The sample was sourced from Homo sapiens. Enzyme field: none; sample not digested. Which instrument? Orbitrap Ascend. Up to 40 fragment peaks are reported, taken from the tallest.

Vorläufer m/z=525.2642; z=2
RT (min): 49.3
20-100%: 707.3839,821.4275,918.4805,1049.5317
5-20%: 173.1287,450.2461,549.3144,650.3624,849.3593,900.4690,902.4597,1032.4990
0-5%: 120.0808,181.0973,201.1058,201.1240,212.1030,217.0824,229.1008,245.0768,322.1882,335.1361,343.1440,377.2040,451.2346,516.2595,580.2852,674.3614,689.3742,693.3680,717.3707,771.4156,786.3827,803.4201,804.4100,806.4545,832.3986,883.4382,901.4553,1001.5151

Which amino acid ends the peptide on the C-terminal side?
F = phenylalanine.

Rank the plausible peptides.
- MPNGTVQRF 99%

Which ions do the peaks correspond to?
120.08 -> imm(F), 173.13 -> TV-CO internal, 201.11 -> a2, 201.12 -> TV internal, 212.10 -> PN internal, 229.10 -> b2, 322.19 -> y2, 343.14 -> b3, 450.25 -> y3, 451.23 -> y8-NH3²⁺, 516.26 -> prec-H2O²⁺, 549.31 -> y4, 650.36 -> y5, 689.37 -> y6-H2O, 707.38 -> y6, 803.42 -> y7-H2O, 821.43 -> y7, 900.47 -> y8-H2O, 901.46 -> y8-NH3, 918.48 -> y8